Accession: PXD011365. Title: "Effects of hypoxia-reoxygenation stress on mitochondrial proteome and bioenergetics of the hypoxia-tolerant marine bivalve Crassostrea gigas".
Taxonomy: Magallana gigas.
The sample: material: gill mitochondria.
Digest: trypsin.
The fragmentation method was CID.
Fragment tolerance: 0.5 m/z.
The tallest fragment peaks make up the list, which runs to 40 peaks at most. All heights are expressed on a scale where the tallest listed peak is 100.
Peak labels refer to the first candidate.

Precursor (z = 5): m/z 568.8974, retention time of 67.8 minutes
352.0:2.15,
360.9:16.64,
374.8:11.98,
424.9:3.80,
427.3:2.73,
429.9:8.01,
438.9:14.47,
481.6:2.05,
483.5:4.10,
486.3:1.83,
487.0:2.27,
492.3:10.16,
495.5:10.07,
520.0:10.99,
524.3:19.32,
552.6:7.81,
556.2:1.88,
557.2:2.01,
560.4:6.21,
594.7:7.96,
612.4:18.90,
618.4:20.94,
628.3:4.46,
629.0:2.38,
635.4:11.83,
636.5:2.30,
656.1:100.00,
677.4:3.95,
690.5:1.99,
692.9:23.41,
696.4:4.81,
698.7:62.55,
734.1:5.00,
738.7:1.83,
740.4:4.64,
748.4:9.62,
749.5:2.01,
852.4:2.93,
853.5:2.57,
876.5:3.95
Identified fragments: y12 2+ = 734.1, y16 3+ = 656.1, y17 3+ = 698.7, b5 = 635.4, b6 = 748.4, b6 2+ = 374.8, b7 = 876.5, b7 2+ = 438.9, b8 2+ = 495.5, a4 = 492.3, b5-NH3 or y15 3+ = 618.4, b5 iso1 = 636.5, b6 iso1 = 749.5
Proposed peptides: {"SRFEDIQLEQKPLGQFMLEKFEK": "90%"}
Mods: none
Chemical formula: C129H202N32O38S
Calculated monoisotopic mass: 2839.4579 Da
Precursor mass error: -2.5 ppm
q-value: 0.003
Residues whose order the peaks leave open: S1-D5, E9-K11, P12-K23